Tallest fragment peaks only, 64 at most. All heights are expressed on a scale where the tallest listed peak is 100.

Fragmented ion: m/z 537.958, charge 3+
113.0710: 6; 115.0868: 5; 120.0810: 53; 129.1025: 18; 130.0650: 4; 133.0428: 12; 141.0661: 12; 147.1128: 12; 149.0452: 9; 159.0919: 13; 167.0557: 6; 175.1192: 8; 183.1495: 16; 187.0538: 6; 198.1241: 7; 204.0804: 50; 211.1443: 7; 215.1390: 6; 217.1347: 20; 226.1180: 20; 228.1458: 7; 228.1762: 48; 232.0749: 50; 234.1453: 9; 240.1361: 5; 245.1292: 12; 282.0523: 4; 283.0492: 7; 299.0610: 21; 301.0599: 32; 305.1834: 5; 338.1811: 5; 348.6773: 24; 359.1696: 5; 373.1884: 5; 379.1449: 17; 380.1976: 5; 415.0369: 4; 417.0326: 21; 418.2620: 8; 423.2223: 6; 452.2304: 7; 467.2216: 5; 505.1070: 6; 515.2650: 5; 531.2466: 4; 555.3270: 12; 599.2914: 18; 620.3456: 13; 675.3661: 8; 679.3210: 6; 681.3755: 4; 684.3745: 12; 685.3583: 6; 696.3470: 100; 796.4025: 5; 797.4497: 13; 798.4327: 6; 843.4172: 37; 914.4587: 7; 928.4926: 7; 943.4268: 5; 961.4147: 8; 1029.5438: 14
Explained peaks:
  147.1128 y1
  234.1453 y2
  305.1834 y3
  418.2620 y4
  555.3270 y5
  797.4497 y7
  1029.5438 y9
  620.3456 y11++
  245.1292 b2
  373.1884 b3
  684.3745 b6
  928.4926 b8
  129.1025 y1-H2O
  675.3661 y12-H2O++
  452.2304 b4-H2O
  217.1347 a2
  685.3583 PLTMLE internal
  120.0810 immonium F
Rank 1: FPQPLTMLEHLASK (confidence 0.99)
Formula: C74H118N18O20S | Bonds covered: 11 of 13 | Source protein: Neutral alpha-glucosidase AB (GANAB, F7C4H8) | Protein positions: 468-481 | Species: Equus caballus | Precursor neutral mass: 1610.852 Da | Residues whose order the peaks leave open: F1-P2, P4-L5
Probable co-eluting peptide: C(cam)AFPFNYR (2+, m/z 537.75): y1 175.1192, b2 232.0749, y2 338.1811, b3 379.1449, y4 599.2914, y5 696.3470, y6 843.4172, y7 914.4587

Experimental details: Organism(s): Equus caballus. Sample conditions: material: seminal plasma. Cleaved with trypsin. For these measurements the instrument was Q Exactive HF and fragmentation was done by HCD.